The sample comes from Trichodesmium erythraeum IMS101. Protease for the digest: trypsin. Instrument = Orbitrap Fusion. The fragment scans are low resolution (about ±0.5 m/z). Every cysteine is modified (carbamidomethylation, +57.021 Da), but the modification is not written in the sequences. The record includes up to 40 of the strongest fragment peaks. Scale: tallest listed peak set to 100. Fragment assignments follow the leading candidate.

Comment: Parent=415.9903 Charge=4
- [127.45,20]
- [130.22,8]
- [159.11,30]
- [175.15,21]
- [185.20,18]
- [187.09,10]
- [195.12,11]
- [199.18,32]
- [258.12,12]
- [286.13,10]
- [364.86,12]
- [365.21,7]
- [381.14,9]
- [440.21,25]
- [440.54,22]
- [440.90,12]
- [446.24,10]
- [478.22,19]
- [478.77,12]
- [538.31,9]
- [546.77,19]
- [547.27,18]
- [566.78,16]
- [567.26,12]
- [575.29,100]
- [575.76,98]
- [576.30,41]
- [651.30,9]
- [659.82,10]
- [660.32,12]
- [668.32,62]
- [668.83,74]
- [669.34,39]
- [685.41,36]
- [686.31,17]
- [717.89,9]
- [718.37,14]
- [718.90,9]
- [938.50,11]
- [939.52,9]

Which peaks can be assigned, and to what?
159.11 [imm. W]; 175.15 [y1]; 199.18 [a2]; 286.13 [y2-NH3]; 365.21 [y9+++]; 446.24 [y11+++]; 478.22 [y8++]; 546.77 [y9++]; 575.29 [y10++]; 668.83 [y11++]; 685.41 [y6]; 686.31 [y6 13C]; 718.37 [y12++]

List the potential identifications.
LIVWGHNRPTAIQR
Probability: 99%